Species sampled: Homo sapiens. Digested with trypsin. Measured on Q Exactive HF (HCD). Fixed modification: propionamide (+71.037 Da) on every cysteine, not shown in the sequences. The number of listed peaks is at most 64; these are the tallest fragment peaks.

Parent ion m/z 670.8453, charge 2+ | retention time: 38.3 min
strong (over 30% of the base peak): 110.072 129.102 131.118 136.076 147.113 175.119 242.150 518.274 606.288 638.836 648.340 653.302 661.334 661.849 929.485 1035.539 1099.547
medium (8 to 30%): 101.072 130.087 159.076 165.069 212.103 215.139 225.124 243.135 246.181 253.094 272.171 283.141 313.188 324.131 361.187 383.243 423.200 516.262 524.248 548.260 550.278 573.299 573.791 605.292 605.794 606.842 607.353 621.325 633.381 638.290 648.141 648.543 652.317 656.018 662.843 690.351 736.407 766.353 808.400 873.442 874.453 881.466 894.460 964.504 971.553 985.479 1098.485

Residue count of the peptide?
11 residues.

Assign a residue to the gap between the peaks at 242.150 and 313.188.
The gap amounts to 71.038; the matching residue is alanine (A) at residue mass 71.037.

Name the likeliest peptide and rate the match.
LQAM(ox)M(ox)THLHVK
Match confidence: almost certain, 99%

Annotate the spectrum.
[(101.07, "Imm-Q"), (110.07, "Imm-H"), (129.10, "y1-H2O"), (130.09, "y1-NH3"), (147.11, "y1"), (225.12, "b2-NH3"), (242.15, "b2"), (246.18, "y2"), (313.19, "b3"), (383.24, "y3"), (518.27, "y9-CH4SO++"), (548.26, "b9++"), (550.28, "y9++"), (605.29, "y10-H2O++"), (605.79, "y10-NH3++"), (633.38, "y5"), (661.85, "p-H2O++"), (881.47, "y7"), (964.50, "y8-CH4SO"), (1035.54, "y9-CH4SO"), (1099.55, "y9")]

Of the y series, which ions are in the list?
y1, y2, y3, y5, y7 and y9.

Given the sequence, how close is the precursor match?
Expected m/z 670.8443; deviation +1.5 ppm.

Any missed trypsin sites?
Zero.